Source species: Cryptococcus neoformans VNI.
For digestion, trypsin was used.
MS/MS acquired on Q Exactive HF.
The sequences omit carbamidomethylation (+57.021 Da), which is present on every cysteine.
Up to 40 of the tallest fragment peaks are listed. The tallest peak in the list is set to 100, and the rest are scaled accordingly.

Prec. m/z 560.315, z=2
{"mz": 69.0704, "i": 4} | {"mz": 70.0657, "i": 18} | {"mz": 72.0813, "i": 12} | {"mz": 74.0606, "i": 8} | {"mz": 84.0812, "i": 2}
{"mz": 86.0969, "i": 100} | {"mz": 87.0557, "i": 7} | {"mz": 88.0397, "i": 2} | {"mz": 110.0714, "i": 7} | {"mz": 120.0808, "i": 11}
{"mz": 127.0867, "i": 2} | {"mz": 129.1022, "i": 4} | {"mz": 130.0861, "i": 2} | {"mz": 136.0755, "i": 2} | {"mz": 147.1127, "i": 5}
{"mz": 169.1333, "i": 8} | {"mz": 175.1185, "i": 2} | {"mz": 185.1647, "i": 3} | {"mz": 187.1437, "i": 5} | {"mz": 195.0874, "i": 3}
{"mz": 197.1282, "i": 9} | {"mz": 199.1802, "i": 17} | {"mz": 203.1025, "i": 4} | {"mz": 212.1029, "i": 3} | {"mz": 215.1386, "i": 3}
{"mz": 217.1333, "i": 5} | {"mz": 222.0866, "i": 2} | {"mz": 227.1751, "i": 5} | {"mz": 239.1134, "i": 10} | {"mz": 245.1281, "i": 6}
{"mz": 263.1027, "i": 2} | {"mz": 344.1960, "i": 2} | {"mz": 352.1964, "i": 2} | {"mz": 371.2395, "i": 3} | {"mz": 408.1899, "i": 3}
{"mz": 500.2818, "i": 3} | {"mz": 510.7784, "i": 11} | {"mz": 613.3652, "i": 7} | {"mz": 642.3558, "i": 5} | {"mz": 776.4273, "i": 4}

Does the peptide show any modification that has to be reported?
Negative.

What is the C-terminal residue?
It is arginine (R).

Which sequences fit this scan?
VPFYIEPVR, probability 0.99

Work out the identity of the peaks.
175.12 (y1+) | 371.24 (y3+) | 500.28 (y4+) | 613.37 (y5+) | 776.43 (y6+) | 510.78 (y8++) | 197.13 (b2+) | 344.20 (b3+) | 169.13 (a2+) | 217.13 (int. PF-CO) | 245.13 (int. PF) | 408.19 (int. PFY) | 70.07 (imm(P)) | 72.08 (imm(V)) | 86.10 (imm(L/I)) | 120.08 (imm(F)) | 136.08 (imm(Y))